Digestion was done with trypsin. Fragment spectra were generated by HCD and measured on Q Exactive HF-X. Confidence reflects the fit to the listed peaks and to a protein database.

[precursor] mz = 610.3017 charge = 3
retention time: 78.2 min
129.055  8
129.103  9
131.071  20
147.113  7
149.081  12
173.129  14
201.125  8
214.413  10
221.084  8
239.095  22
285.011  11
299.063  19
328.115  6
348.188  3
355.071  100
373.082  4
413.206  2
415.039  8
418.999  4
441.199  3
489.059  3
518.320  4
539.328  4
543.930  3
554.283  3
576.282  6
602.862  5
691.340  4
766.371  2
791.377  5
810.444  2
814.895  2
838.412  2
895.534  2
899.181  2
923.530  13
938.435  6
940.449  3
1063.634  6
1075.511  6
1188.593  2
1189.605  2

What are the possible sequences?
#1 LSPDDLLHFTNPMNSK: 0.99

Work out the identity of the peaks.
m/z 173.129: a2
m/z 129.103: y1-H2O
m/z 201.125: b2
m/z 147.113: y1
m/z 938.435: y8
m/z 576.282: y5
m/z 1075.511: y9
m/z 791.377: y7
m/z 348.188: y3
m/z 814.895: y14²⁺
m/z 766.371: y13²⁺
m/z 1189.605: y10 isotope
m/z 1188.593: y10
m/z 413.206: b4

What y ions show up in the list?
y1, y3, y5, y7, y8, y9, y10, y13 and y14.

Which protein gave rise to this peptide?
choline-phosphate cytidylyltransferase (PF3D7_1316600, Q8IEE9), residues 388 to 403.

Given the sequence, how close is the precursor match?
With a calculated m/z of 610.3015, the error comes to +0.4 ppm.

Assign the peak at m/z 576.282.
mz=576.282; ion=y5; description=the last 5 residues (PMNSK), charge 1+